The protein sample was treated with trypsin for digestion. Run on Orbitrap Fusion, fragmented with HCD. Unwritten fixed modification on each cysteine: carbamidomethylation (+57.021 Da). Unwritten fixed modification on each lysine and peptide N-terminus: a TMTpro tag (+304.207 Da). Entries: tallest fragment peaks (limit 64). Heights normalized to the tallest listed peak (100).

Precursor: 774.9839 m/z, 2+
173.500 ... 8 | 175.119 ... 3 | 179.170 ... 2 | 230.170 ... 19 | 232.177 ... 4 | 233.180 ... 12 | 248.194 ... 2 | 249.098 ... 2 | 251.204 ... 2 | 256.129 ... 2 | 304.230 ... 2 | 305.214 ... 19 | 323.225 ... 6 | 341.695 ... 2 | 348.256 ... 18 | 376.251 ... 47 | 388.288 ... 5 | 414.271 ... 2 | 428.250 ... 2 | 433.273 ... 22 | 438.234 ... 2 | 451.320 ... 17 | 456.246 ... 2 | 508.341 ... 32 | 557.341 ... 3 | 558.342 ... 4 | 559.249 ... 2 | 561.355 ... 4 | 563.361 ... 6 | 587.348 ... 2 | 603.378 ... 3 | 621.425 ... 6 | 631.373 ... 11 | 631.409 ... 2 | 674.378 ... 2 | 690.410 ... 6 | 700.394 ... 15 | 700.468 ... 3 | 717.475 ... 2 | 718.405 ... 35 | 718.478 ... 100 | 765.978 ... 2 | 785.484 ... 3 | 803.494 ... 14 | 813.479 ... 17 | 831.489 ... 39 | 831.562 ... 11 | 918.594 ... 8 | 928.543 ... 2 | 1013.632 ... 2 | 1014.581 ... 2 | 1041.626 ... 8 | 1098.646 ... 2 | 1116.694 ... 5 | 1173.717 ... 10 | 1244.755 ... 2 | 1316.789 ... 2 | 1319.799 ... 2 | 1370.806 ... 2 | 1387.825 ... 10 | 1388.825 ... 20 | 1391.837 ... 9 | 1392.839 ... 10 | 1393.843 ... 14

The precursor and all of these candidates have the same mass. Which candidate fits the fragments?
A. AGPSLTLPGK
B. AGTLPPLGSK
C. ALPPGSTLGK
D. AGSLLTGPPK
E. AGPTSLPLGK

Choose E, AGPTSLPLGK. The matched b and y ions number 10 for A, 6 for B, 8 for C, 7 for D and 16 for E.

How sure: 99%
Fragment matches:
ion	m/z
y1	451.320
y2	508.341
y3	621.425
y4	718.478
y5	831.562
y6	918.594
y8	1116.694
y9	1173.717
b1	376.251
b2	433.273
b4	631.373
b5	718.405
b6	831.489
b7	928.543
b8	1041.626
b9	1098.646
y4-H2O	700.468
b5-H2O	700.394
b6-H2O	813.479
a1	348.256
a4	603.378
a5	690.410
a6	803.494
a8	1013.632
parent-H2O++	765.978
internal GPT	256.129
whole tag	305.214